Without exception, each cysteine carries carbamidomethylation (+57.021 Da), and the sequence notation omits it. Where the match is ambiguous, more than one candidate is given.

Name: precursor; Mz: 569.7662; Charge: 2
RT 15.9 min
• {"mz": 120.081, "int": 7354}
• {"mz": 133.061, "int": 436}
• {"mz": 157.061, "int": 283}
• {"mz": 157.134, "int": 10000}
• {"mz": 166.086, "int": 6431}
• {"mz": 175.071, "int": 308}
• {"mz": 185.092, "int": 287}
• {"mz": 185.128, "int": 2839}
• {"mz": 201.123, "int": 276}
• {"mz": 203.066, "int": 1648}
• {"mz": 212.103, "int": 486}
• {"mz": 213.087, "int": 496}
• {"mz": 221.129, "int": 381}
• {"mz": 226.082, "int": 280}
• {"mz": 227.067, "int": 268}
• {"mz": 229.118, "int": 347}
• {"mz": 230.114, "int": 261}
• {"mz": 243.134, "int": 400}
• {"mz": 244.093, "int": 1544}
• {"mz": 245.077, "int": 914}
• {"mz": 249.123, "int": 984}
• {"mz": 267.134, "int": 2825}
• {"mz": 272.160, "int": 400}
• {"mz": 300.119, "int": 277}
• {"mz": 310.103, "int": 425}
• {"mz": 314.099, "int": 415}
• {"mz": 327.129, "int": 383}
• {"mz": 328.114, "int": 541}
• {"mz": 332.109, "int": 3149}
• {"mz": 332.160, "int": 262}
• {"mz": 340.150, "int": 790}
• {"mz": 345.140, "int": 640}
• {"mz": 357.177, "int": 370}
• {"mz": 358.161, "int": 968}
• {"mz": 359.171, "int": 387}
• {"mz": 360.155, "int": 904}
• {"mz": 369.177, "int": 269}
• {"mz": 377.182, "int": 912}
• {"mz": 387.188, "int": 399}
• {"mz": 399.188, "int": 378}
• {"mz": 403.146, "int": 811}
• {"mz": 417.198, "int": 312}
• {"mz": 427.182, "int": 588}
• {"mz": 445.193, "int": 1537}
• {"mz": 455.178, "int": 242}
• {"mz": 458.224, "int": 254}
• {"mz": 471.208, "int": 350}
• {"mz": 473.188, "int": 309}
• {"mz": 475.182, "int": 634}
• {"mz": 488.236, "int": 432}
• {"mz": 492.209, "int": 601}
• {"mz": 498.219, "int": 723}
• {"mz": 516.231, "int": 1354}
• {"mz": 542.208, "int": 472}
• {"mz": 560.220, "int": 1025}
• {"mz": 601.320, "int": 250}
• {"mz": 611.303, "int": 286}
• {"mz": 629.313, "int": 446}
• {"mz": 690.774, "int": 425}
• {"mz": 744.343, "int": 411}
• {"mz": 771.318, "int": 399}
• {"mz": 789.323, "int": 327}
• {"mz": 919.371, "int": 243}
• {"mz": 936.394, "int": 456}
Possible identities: {"AISDELDQTF": "very high"}
PTMs: none
Formula: C49H75N11O20
Precursor mass error: -1.0 ppm
Explained intensity: 83%
Bonds covered: 8 of 9
Measured neutral mass: 1137.518 Da
Specificity: one end was not made by the enzyme
Matched peaks:
ion	m/z
a2	157.134
imm(F)	120.081
y1	166.086
int. SDE	332.109
b2	185.128
y2	267.134
int. SD	203.066
int. DQ	244.093
int. ISDE	445.193
b5	516.231
y2-H2O	249.123
int. DEL	358.161
int. DE	245.077
y3-H2O	377.182
int. DEL-H2O	340.150
b5-H2O	498.219
int. DQT	345.140
y4-H2O	492.209
int. QT-H2O	212.103
y8-H2O	936.394
b6	629.313
a5	488.236
int. SDE-H2O	314.099
b7	744.343
b3	272.160
int. EL	243.134
b4	387.188
int. DQT-H2O	327.129
int. LDQ	357.177
int. LD	229.118
int. DELD	473.188
int. SD-CO	175.071
b6-H2O	611.303
int. IS	201.123
b4-H2O	369.177
int. DE-H2O	227.067
int. QT	230.114
int. LDQT	458.224
a6	601.320

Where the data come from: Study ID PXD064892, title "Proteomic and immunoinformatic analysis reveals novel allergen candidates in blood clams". Cleaved with trypsin. Tandem mass spectra were obtained on Orbitrap Exploris 240.